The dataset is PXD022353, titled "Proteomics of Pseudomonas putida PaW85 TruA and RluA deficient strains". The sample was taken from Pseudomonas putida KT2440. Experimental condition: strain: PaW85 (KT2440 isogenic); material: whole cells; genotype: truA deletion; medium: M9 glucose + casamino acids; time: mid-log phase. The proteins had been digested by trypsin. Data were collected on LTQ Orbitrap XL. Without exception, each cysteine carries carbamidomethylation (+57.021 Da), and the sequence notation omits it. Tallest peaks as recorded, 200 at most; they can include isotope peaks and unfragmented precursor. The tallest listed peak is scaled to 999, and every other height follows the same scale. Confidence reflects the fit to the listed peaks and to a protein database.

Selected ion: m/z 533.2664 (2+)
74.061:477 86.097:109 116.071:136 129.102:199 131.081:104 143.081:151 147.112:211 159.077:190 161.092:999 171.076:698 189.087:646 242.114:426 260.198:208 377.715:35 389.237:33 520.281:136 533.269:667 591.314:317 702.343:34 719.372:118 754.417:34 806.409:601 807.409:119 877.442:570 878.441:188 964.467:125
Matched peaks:
* 147.112 = y1 +K
* 260.198 = y2 +L
* 389.237 = y3 +E
* 520.281 = y4 +M
* 591.314 = y5 +A
* 719.372 = y6 +Q
* 806.409 = y7 +S
* 877.442 = y8 +A
* 964.467 = y9 +S
* 189.087 = b2 +TS
* 129.102 = y1-H2O
* 702.343 = y6-NH3
* 171.076 = b2-H2O
* 242.114 = b3-H2O
* 74.061 = a1
* 161.092 = a2
* 131.081 = int(SA-CO)
* 159.077 = int(SA)
* 86.097 = imm(L/I)
* 807.409 = y7 isotope
* 878.441 = y8 isotope
Call: TSASQAMELK 99%
Mods: none | Molecular formula: C43H76N12O17S | Share of listed intensity explained: 86% | Backbone bonds with an ion: 9 of 9 | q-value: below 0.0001 | Protein match: Glycosyl transferase (PP_1786, Q88LZ0) | Protein positions: 1120-1129 | Taxon: Pseudomonas putida | Order not fixed by the main ion series: none